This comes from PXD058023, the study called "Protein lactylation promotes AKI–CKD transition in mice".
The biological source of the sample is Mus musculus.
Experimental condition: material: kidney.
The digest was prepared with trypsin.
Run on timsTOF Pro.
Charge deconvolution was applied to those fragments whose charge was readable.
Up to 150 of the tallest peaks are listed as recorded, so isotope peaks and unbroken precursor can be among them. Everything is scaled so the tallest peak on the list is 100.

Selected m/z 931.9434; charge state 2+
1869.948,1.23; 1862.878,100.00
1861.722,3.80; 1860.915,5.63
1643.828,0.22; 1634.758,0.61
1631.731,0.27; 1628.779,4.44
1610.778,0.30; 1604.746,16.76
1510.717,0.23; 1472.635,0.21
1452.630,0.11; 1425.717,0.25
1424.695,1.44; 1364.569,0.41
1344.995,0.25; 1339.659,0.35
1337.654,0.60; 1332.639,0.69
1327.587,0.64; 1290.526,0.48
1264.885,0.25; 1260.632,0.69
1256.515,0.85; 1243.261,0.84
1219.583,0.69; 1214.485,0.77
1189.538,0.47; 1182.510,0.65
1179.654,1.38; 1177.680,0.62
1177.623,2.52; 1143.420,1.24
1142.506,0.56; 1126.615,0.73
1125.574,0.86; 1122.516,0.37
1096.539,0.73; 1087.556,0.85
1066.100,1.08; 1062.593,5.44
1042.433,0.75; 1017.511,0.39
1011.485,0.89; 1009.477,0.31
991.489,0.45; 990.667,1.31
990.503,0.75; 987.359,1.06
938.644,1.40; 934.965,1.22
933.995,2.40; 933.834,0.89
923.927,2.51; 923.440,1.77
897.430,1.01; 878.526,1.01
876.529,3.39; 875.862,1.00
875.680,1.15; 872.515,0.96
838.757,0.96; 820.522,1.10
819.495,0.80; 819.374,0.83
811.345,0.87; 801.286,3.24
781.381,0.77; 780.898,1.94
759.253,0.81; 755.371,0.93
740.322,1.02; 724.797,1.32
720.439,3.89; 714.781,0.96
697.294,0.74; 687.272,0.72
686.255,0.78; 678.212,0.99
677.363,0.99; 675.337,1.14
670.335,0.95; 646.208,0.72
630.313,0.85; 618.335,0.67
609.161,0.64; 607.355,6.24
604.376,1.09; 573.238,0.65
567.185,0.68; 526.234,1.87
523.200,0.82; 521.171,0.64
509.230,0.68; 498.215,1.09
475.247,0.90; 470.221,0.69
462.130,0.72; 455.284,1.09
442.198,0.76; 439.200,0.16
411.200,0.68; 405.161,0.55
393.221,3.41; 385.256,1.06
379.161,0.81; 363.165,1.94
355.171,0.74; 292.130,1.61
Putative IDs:
1. AYGFSC(+57.02)DGEGVLK(+86.04)FAR 90%
Theoretical neutral mass: 1861.8669 Da; Bond coverage: 11 of 15; Protein match: Protein C10 (Grcc10, O35127); Position in protein: 68-83; Taxon: Mus musculus; Observed mass: 1861.872 Da; Stretches of unproven order: A1-Y2, G8-E9, F14-R16
Peak annotations:
- precursor+, 1862.88
- y4+, 607.36
- y9+, 1062.59
- y14+, 1628.78
- y5+, 720.44
- y3+, 393.22
- y7+, 876.53
- b7+, 801.29
- y10+, 1177.62
- b5+, 526.23
- precursor-NH3++, 923.44
- b3+, 292.13
- y12+, 1424.70
- b11+, 1143.42
- b9+, 987.36
- b12+, 1256.52
- y6+, 819.50
- b6+, 686.26
- int(C(+57.02)DGE), 462.13
- a4+, 411.20
- y11+, 1337.65
- y14-H2O+, 1610.78
- b4+, 439.20
- b13-H2O+, 1452.63